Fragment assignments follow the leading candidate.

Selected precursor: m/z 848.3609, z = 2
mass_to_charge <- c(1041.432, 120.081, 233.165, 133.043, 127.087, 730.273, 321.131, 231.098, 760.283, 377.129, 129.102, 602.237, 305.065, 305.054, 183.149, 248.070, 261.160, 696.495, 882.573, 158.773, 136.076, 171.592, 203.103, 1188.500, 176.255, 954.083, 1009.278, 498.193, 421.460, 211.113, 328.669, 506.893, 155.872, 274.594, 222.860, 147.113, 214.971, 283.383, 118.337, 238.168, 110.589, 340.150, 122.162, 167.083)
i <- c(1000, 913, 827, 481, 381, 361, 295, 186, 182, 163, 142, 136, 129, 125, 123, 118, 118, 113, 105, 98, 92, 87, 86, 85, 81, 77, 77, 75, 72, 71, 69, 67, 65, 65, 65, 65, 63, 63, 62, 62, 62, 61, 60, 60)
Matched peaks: 147.11 y1 | 1041.43 y9 | 1188.50 y10 | 261.16 b2 | 129.10 y1-H2O | 233.17 a2 | 248.07 int. C(+57.02)S | 120.08 imm(F) | 133.04 imm(C(cam)) | 136.08 imm(Y)
Ranked matches:
1. FIC(+57.02)SFPDC(+57.02)SASYNK | 90%
Mods: carbamidomethylation on C3 and carbamidomethylation on C8
Monoisotopic mass: 1694.7069 Da
Mass error: +0.2 ppm
Bond coverage: 4 of 13
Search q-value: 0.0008
Species: Mus musculus
Observed mass: 1694.707 Da

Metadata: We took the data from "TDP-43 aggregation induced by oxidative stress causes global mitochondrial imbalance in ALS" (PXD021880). The sample comes from Mus musculus. Protein cleavage by trypsin. Instrument used: Q Exactive HF. Fragment m/z values are singly charged equivalents where a charge could be assigned, and as recorded otherwise.